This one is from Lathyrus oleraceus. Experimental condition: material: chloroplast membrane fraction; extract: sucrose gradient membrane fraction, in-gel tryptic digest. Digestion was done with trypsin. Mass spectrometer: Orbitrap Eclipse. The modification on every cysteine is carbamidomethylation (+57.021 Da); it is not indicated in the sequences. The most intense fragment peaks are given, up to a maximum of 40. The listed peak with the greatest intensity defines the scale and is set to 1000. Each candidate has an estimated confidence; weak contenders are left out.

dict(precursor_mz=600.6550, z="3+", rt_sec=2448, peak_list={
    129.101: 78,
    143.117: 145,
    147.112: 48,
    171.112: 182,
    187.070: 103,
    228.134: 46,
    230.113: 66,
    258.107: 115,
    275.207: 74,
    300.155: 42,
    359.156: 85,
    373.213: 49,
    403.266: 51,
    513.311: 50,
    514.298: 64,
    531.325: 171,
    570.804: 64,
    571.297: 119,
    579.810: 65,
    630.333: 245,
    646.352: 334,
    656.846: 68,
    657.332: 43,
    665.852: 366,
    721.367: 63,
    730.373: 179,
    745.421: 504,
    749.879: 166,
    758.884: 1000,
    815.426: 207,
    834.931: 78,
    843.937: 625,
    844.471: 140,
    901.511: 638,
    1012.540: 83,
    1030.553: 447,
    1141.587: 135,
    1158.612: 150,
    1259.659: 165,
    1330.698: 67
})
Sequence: LGLGEATQEGVVDQQKK (very high)
Chemical formula: C76H130N22O28
Theoretical neutral mass: 1798.9425 Da
Precursor mass error: +0.4 ppm
Explained intensity: 98%
Bond coverage: 15 of 16
Measured neutral mass: 1798.943 Da
Order not fixed by the main ion series: G10-V11
Fragment assignments:
- 129.101: y1-H2O
- 143.117: a2
- 147.112: y1
- 171.112: b2
- 187.070: int(GE)
- 228.134: int(GLG)
- 230.113: int(TQ)
- 258.107: int(QE)
- 275.207: y2
- 300.155: int(LGE)
- 359.156: int(TQE)
- 373.213: y6(2+)
- 403.266: y3
- 513.311: y4-H2O
- 514.298: y4-NH3
- 531.325: y4
- 570.804: y10-H2O(2+)
- 571.297: y10-NH3(2+)
- 579.810: y10(2+)
- 630.333: y11(2+)
- 646.352: y5
- 656.846: y12-H2O(2+)
- 665.852: y12(2+)
- 721.367: y13-H2O(2+)
- 730.373: y13(2+)
- 745.421: y6
- 749.879: y14-H2O(2+)
- 758.884: y14(2+)
- 815.426: y15(2+)
- 834.931: y16-H2O(2+)
- 843.937: y16(2+)
- 901.511: y8
- 1012.540: y9-H2O
- 1030.553: y9
- 1141.587: y10-NH3
- 1158.612: y10
- 1259.659: y11
- 1330.698: y12